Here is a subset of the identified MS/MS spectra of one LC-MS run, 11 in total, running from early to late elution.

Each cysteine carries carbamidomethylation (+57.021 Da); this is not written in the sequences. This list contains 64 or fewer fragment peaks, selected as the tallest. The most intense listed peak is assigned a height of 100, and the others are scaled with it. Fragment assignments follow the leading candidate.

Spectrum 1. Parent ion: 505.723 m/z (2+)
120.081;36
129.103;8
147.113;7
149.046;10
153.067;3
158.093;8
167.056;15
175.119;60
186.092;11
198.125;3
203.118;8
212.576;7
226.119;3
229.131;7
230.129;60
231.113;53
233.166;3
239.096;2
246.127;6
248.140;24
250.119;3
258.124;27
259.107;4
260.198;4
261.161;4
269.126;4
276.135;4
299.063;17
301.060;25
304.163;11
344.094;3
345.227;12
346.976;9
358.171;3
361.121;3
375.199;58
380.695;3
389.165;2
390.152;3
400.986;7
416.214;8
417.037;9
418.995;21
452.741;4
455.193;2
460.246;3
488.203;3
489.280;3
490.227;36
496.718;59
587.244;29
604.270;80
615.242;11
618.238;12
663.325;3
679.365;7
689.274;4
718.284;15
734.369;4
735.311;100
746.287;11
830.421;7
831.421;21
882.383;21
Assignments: y1 175.119; y2 304.163; y3 375.199; y4 490.227; y5 604.270; y6 735.311; y7 882.383; b2 276.135; y1-17 158.093; y3-17 358.171; y5-17 587.244; y6-17 718.284; b2-18 258.124; b2-17 259.107; b3-18 389.165; b3-17 390.152; b5-18 618.238; b6-18 689.274; a2 248.140; parent-18^2 496.718; internal-MND 361.121; imm(F) 120.081
Top candidate: QFMNDAER
Conf.: high

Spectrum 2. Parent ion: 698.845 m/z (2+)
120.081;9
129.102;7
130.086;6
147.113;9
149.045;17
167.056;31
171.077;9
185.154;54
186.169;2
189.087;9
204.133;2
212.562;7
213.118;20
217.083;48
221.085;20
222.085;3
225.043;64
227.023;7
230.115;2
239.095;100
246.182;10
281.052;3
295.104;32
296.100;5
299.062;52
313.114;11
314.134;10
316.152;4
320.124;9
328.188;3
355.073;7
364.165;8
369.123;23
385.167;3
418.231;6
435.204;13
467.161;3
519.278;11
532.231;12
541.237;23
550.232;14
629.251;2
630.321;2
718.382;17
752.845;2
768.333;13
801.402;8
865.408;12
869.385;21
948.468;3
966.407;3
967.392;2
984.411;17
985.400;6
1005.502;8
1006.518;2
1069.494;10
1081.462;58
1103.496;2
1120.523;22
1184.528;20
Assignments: y1 147.113; y2 246.182; y4 418.231; y5 519.278; y8 865.408; y10 1069.494; y11 1184.528; b3 328.188; y1-18 129.102; y1-17 130.086; y10-64 1005.502; y11-64 1120.523; imm(F) 120.081
Top candidate: VIDGFM(+15.99)AQTGDVK
Conf.: fairly high
Apparently also in the isolation window: TDVPDTAFDACGK (2+, m/z 698.81): y2 204.133; b2 217.083; b3 316.152; y3 364.165; y4 435.204; y5 550.232; y7 768.333; y8 869.385; y9 984.411; y10 1081.462

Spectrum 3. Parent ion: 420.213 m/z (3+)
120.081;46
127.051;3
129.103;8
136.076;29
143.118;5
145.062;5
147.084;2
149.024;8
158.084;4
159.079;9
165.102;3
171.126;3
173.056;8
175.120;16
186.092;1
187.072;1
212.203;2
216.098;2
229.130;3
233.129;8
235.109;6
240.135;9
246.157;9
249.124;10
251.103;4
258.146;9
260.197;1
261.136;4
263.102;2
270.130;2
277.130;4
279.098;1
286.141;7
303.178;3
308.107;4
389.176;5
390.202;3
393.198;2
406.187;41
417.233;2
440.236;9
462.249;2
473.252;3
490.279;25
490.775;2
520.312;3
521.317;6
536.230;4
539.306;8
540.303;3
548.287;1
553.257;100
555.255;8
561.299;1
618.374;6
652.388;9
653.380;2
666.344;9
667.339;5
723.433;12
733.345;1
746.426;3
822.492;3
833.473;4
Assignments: y1 175.120; y4 490.279; y5 618.374; y6 746.426; y7 833.473; y7^2 417.233; y8^2 490.775; y9^2 548.287; b2 279.098; y4-17 473.252; a2 251.103; imm(F) 120.081; imm(Y) 136.076
Top candidate: YDFSQKPAFR
Conf.: fairly high
Apparently also in the isolation window: DGLFCAR (2+, m/z 419.70): b2 173.056; y2 246.157; b3 286.141; y3 406.187; y4 553.257; y5 666.344

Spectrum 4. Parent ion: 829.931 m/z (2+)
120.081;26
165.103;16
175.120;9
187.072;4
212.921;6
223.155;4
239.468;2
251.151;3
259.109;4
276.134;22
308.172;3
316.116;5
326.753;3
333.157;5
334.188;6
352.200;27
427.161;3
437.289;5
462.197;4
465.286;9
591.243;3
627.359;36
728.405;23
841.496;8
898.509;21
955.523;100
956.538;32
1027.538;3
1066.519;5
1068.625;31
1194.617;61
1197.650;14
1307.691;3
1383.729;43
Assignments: y1 175.120; y6 627.359; y7 728.405; y8 841.496; y9 898.509; y10 955.523; y11 1068.625; y12 1197.650; y14 1383.729; b2 276.134; b3 333.157; b4 462.197; b5 591.243; b2-17 259.109; internal-GE 187.072; internal-GEE 316.116; imm(F) 120.081
Top candidate: FQGEEIGGLTPAAVNR
Conf.: high

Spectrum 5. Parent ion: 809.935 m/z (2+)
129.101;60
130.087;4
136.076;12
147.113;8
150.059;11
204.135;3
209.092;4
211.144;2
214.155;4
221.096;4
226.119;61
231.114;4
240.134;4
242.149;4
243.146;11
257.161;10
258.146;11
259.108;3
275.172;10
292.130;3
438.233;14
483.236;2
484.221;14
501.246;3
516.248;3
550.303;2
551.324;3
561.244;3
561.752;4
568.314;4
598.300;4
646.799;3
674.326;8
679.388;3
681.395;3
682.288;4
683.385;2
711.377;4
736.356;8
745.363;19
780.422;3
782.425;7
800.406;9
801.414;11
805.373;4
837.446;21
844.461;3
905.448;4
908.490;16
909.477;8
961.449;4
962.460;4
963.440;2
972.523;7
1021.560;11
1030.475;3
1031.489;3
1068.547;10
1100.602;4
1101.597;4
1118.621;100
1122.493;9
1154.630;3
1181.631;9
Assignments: y1 147.113; y2 275.172; y3 438.233; y4 551.324; y6 780.422; y7 837.446; y8 908.490; y9 1021.560; y10 1118.621; b2 259.108; b4 501.246; b5 598.300; b6 711.377; b7 782.425; b10 1068.547; b11 1181.631; y1-18 129.101; y1-17 130.087; y2-18 257.161; y2-17 258.146; y10-18 1100.602; y10-17 1101.597; b4-18 483.236; b4-17 484.221; a2 231.114; a6 683.385; parent-17^2 801.414; internal-PL 211.144; internal-QL-28 214.155; internal-QL 242.149; internal-NK 243.146; internal-YQ 292.130; imm(Y) 136.076
Top candidate: (-17.03)-QFNKPLAGTQLYQK
Conf.: high

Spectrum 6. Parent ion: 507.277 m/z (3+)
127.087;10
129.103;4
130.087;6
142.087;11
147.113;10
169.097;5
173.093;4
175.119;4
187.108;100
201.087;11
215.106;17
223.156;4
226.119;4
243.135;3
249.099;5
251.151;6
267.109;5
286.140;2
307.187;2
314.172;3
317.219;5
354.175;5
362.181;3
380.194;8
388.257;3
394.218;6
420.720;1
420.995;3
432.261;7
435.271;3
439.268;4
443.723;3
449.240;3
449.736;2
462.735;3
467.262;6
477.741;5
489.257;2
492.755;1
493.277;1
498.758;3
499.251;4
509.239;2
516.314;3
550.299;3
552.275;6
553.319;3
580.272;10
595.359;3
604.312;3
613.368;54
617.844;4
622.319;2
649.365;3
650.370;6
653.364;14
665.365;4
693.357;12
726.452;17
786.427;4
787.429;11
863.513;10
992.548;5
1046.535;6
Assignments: y1 147.113; y3 317.219; y4 388.257; y6 516.314; y7 613.368; y7^2 307.187; y8 726.452; y9 863.513; y9^2 432.261; y10 992.548; y11^2 553.319; y12^2 617.844; y13^2 653.364; b2 215.106; b3 286.140; y1-18 129.103; y1-17 130.087; a2 187.108; internal-AE-28 173.093; internal-AE 201.087; internal-HL-28 223.156; internal-PGA 226.119; internal-EL 243.135; internal-EH-18 249.099; internal-HL 251.151; internal-EH 267.109; internal-AEL 314.172; internal-PGAAG 354.175; internal-LEH-18 362.181; internal-LEH 380.194; internal-PGAAGI 467.262; internal-LEHL 493.277; internal-ELEH 509.239
Top candidate: DVAELEHLPGAAGIK
Conf.: high

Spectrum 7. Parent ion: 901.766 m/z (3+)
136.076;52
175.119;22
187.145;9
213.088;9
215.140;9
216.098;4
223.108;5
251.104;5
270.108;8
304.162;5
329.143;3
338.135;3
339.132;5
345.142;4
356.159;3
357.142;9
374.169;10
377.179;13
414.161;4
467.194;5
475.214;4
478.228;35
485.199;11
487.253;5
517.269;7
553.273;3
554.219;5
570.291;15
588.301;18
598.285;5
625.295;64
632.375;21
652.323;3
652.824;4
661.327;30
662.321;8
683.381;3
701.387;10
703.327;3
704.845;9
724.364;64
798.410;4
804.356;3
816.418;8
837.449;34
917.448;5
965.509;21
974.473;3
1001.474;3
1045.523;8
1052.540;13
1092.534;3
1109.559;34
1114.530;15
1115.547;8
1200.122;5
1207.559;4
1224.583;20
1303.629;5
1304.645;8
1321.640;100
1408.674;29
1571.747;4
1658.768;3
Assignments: y1 175.119; y3 377.179; y4 478.228; y5 625.295; y6 724.364; y7 837.449; y8 965.509; y9 1052.540; y10 1109.559; y11 1224.583; y12 1321.640; y12^2 661.327; y13 1408.674; y13^2 704.845; y14 1571.747; y15 1658.768; b2 215.140; b5 517.269; b6 588.301; b7 701.387; b8 816.418; b9 917.448; b10 974.473; b11 1045.523; y10-17 1092.534; y11-17 1207.559; y12-18 1303.629; y12-18^2 652.323; b6-18 570.291; b7-18 683.381; b8-18 798.410; b12-18 1114.530; a2 187.145; internal-PD 213.088; internal-SQ 216.098; internal-SY-28 223.108; internal-SY 251.104; internal-PDG 270.108; internal-SYS 338.135; internal-DTGA 345.142; internal-SPDG 357.142; internal-SSQA 374.169; internal-PDGSQ 485.199; internal-PDGSQI 598.285; imm(Y) 136.076; y12-18^2+i 652.824
Top candidate: LTSSQAIDTGASYSPDGSQIVFTSDR
Conf.: high

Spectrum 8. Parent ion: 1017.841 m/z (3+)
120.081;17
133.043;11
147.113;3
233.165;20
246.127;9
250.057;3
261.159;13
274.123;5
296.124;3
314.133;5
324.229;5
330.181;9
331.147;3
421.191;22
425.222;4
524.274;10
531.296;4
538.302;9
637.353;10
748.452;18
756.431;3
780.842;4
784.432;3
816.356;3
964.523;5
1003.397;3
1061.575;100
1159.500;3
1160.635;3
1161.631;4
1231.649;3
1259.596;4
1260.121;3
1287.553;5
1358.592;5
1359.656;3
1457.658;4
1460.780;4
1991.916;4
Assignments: y1 147.113; y3 425.222; y4 538.302; y6 748.452; y8 964.523; y9 1061.575; y9^2 531.296; y10 1160.635; y14 1460.780; y24^2 1259.596; b2 261.159; b3 421.191; a2 233.165; internal-IC-28 246.127; internal-IC 274.123; internal-PSE-18 296.124; internal-PSE 314.133; internal-PII 324.229; internal-PSEPI 524.274; internal-PSEPII 637.353; imm(F) 120.081; imm(C(cam)) 133.043; y10+i 1161.631
Top candidate: FICIGLNYSDHAAETGAAVPSEPIIFMK
Conf.: fairly high

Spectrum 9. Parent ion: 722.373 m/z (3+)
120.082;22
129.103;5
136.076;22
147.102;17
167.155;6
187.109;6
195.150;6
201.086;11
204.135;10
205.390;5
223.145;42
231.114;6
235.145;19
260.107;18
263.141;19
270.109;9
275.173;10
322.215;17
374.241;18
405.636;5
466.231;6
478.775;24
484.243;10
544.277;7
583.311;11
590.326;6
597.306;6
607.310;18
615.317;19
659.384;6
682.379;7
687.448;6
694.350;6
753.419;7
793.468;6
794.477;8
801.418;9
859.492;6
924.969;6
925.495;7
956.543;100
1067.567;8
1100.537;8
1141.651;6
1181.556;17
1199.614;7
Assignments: y2 204.135; y3 275.173; y4 374.241; y7 687.448; y9 859.492; y10 956.543; y10^2 478.775; b2 201.086; y1-18 129.103; y2-17 187.109; y11-17 1067.567; b5-18 544.277; b6-18 615.317; b8-18 801.418; internal-MQ 260.107; internal-PGD 270.109; internal-PGDTL 484.243; internal-PGDTLV 583.311; imm(F) 120.082
Top candidate: EAIFTAVSMMQPGDTLVVAGK
Conf.: fairly high

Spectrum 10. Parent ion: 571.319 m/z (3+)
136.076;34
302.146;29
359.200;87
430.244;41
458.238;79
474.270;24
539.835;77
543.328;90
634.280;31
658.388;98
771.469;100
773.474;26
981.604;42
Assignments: y4 474.270; y6 658.388; y7 771.469; y9 981.604; y10^2 539.835; b6 634.280; imm(Y) 136.076
Top candidate: YNGDAIPPILALDIAR
Conf.: fairly high

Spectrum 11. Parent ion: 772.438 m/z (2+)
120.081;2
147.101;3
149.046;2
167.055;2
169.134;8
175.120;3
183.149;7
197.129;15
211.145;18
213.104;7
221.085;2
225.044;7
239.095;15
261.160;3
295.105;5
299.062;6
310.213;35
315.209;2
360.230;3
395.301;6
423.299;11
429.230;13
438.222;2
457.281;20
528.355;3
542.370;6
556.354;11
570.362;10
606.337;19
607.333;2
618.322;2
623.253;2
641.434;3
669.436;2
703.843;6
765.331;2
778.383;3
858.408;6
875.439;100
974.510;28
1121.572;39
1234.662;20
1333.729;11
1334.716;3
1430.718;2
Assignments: y1 175.120; y5 606.337; y7 778.383; y8 875.439; y8^2 438.222; y9 974.510; y10 1121.572; y11 1234.662; y12 1333.729; b2 211.145; b3 310.213; b4 423.299; b5 570.362; b6 669.436; y8-17 858.408; a2 183.149; a4 395.301; a5 542.370; internal-PV-28 169.134; internal-PV 197.129; internal-LF 261.160; internal-VLF 360.230; internal-PVLF 457.281; internal-PVLFV 556.354; imm(F) 120.081
Top candidate: LPVLFVPGDVFANR
Conf.: high

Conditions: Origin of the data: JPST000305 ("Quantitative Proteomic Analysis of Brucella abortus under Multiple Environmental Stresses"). Source species: Brucella abortus. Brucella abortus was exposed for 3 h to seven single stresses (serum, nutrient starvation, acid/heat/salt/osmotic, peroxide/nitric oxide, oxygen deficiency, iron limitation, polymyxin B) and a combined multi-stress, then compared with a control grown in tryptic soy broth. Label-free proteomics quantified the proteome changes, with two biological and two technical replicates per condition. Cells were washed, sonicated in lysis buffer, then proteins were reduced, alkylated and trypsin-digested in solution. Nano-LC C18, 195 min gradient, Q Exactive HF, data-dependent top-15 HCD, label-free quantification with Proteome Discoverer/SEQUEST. Experimental condition: strain: 104-M; material: cells. The proteins were cleaved with trypsin.